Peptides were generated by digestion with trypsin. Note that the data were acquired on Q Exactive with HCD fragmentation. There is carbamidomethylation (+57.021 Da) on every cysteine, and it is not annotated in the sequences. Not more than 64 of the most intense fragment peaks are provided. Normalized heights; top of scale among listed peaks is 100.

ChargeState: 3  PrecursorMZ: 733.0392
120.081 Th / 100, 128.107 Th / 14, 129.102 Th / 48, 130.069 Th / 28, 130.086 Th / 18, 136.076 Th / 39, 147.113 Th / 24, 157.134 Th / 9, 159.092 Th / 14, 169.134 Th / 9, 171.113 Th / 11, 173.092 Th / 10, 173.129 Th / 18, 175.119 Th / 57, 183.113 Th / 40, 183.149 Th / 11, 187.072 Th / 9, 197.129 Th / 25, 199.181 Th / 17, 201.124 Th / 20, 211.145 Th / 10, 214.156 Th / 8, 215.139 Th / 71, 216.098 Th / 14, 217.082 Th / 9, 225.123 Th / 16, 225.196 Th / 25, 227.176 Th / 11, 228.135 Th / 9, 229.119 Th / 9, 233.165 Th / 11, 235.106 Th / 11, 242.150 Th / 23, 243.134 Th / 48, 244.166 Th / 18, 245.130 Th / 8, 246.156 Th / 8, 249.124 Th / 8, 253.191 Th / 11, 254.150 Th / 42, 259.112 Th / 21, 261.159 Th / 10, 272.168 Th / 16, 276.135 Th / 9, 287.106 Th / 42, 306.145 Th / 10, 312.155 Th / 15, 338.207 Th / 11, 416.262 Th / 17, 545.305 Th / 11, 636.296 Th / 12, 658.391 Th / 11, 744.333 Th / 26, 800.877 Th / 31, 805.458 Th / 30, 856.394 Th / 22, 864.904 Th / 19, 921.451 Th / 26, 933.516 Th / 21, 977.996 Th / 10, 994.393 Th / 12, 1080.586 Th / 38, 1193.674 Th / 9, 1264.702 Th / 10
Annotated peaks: 175.119 y1, 636.296 y9^2+, 744.333 y11^2+, 800.877 y12^2+, 864.904 y13^2+, 921.451 y14^2+, 977.996 y15^2+, 243.134 b2, 856.394 y13-17^2+, 225.123 b2-18, 338.207 b3-18, 215.139 a2, 120.081 imm. F
Putative peptide: ELLLQLSEFLCEEFRN(deam)R
Conf.: probable
Monoisotopic mass: 2196.0885 Da | Share of listed intensity explained: 34% | Bonds covered: 7 of 16 | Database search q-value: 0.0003 | Observed mass: 2196.096 Da